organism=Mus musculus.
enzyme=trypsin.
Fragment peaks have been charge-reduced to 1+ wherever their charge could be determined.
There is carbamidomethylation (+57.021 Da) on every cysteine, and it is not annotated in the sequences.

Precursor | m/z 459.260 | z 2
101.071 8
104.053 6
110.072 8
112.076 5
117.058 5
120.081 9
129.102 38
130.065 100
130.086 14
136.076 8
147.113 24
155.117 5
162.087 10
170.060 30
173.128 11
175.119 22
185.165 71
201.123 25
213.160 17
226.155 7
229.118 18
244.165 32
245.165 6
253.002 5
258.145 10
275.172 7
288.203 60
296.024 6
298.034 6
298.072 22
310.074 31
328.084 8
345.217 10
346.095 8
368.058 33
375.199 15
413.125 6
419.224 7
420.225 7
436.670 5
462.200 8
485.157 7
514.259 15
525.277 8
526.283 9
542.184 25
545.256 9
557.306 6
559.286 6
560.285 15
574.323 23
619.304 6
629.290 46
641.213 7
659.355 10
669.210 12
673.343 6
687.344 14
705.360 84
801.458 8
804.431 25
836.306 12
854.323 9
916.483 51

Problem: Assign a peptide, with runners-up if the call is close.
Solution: IVMTQTPK (99%)

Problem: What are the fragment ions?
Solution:
immonium Q: 101.07
immonium M: 104.05
y1-H2O: 129.10
y1-NH3: 130.09
y1: 147.11
a2: 185.17
b2: 213.16
y2-H2O: 226.16
y2: 244.17
y3: 345.22
internal-MTQT: 462.20
y5: 574.32
y6-H2O: 687.34
y6: 705.36
y7: 804.43